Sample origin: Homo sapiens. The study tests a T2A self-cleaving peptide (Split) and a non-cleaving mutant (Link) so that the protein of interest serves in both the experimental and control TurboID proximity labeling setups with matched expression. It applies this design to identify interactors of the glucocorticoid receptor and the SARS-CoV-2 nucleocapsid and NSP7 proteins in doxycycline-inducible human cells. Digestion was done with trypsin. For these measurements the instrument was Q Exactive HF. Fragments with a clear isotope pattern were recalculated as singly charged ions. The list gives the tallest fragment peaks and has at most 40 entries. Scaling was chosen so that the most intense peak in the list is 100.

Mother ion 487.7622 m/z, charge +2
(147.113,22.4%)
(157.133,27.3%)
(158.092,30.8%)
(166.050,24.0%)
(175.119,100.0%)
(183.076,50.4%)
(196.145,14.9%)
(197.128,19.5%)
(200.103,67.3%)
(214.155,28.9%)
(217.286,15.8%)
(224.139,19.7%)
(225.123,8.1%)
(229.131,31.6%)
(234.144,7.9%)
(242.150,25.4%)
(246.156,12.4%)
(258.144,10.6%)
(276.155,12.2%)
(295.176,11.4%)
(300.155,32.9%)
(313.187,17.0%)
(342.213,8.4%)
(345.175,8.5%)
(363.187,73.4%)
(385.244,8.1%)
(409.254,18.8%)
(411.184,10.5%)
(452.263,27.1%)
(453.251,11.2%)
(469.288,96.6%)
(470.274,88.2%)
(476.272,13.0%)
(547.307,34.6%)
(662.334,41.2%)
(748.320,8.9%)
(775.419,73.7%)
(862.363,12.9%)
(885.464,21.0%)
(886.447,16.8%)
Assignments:
147.113: y1+
183.076: b2-NH3+
200.103: b2+
214.155: int. QL-CO
242.150: int. QL
258.144: y2-H2O+
276.155: y2+
295.176: b3-H2O+
300.155: int. LDA
313.187: b3+
345.175: y3-H2O+
363.187: y3+
411.184: b4-NH3+
476.272: y4+
547.307: y5+
662.334: y6+
775.419: y7+
885.464: y8-H2O+
886.447: y8-NH3+
Putative peptide: AQLDAISEK (99%)
Modifications: none | Formula: C41H71N11O16 | Monoisotopic mass: 973.5080 Da | Matched intensity: 49% | Cleavages seen: 7 of 8 | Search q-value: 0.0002 | Protein match: Nondiscriminating glutamyl-tRNA synthetase EARS2, mitochondrial (EARS2, Q5JPH6) | Position in protein: 433-441 | Order not shown by the fragments: A1-Q2